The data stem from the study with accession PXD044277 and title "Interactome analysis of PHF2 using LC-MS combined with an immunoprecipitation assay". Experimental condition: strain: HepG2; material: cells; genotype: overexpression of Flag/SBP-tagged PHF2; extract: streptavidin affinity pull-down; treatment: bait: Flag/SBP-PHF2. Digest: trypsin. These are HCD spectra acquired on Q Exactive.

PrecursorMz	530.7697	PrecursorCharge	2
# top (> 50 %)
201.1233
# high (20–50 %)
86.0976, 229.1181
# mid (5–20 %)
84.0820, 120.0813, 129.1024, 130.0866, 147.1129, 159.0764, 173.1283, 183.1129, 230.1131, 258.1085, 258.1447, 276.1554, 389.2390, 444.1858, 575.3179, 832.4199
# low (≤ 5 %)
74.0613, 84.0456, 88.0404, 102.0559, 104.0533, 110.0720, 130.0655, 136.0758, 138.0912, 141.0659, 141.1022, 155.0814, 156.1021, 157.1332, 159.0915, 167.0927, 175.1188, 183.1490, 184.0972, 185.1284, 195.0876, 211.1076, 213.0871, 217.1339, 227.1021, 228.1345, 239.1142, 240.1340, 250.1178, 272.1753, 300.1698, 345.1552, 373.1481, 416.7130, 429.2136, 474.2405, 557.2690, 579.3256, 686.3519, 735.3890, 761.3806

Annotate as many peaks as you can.
147.1129 (y1 +K), 276.1554 (y2 +E), 389.2390 (y3 +L), 575.3179 (y4 +W), 761.3806 (y5 +E[+57.0215]), 832.4199 (y6 +A), 416.7130 (y6++), 229.1181 (b2 +DL), 129.1024 (y1-H2O), 130.0866 (y1-NH3), 258.1447 (y2-H2O), 211.1076 (b2-H2O), 88.0404 (a1), 201.1233 (a2), 157.1332 (internal-LA-CO), 185.1284 (internal-LA), 230.1131 (internal-AE[+57.0215]-CO), 258.1085 (internal-AE[+57.0215]), 272.1753 (internal-WL-CO), 300.1698 (internal-WL), 345.1552 (internal-E[+57.0215]W-CO), 373.1481 (internal-E[+57.0215]W), 429.2136 (internal-WLE), 444.1858 (internal-AE[+57.0215]W), 557.2690 (internal-LAE[+57.0215]W), 84.0456 (Imm-E-H2O), 84.0820 (Imm-K-NH3), 86.0976 (Imm-L/I), 102.0559 (Imm-E), 159.0915 (Imm-W)

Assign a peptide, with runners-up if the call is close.
DLAE[+57.0215]WLEK
Est. probability: 90%
Alternatives: none in contention

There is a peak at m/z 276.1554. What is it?
The annotation at m/z 276.1554 is y2, which stands for the last 2 residues (EK), charge 1+.

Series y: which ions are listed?
y1, y2, y3, y4, y5 and y6.

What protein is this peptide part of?
Acetyl-CoA carboxylase 1 (ACACA, Q13085), residues 2269 to 2276.

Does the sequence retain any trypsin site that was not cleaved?
There are none.